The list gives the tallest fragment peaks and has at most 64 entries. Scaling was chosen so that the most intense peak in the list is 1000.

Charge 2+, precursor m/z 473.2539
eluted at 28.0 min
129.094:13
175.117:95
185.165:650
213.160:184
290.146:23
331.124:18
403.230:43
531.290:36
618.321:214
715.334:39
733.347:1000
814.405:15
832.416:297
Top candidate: IVDSQIDR - 99%
Mods: none
Theoretical neutral mass: 944.4927 Da
Precursor mass error: +0.6 ppm
Share of listed intensity explained: 100%
Bond coverage: 7 of 7
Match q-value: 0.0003
Source protein: Uncharacterized protein (POCTA_138.1.T0150358, A0A8S1SXG9)
Observed mass: 944.493 Da
Annotation: 733.347 (y(6)) | 185.165 (a(2)) | 832.416 (y(7)) | 618.321 (y(5)) | 213.160 (b(2)) | 175.117 (y(1)) | 403.230 (y(3)) | 715.334 (y(6)-H2O) | 531.290 (y(4)) | 290.146 (y(2)) | 331.124 (int DSQ) | 814.405 (y(7)-H2O)

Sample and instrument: Sample from Paramecium triaurelia. Sample details: strain: 51; material: whole cells; time: about 1.5 h before onset of autogamy; extract: anti-FLAG immunoprecipitation. Digestion: trypsin. Tandem mass spectra were obtained on LTQ Orbitrap Elite.